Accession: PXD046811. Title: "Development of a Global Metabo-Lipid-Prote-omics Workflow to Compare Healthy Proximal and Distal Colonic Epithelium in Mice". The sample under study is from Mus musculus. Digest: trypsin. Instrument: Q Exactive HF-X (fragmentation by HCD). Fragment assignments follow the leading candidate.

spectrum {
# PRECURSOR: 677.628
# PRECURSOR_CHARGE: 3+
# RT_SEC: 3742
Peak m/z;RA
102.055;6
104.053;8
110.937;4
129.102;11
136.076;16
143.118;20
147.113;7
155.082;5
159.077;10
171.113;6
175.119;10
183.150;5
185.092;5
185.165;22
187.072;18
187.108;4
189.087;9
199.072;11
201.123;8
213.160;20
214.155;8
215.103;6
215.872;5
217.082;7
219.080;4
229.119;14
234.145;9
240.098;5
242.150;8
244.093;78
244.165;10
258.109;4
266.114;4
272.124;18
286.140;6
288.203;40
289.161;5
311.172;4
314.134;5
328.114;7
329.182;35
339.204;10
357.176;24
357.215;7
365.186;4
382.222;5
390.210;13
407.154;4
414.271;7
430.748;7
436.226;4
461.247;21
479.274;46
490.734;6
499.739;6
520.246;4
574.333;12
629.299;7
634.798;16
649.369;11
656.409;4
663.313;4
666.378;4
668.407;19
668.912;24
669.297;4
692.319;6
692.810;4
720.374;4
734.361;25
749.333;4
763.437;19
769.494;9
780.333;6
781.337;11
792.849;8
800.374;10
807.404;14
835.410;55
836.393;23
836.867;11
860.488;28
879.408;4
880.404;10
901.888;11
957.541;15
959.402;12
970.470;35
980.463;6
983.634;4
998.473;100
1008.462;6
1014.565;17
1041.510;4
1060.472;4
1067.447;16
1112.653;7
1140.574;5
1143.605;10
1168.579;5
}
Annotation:
mz,ion
175.119,y1
649.369,y5
634.798,y10++
692.319,y11++
749.333,y12++
792.849,y13++
901.888,y15++
959.402,y16++
229.119,b2
201.123,a2
104.053,immonium M
136.076,immonium Y
Proposed peptide: IDMSSNN[+0.9840]GC[+57.0215]MRDPTLYR
Reliability: 35%
Competing matches: something unlisted 65%
Measured neutral mass: 2029.862 Da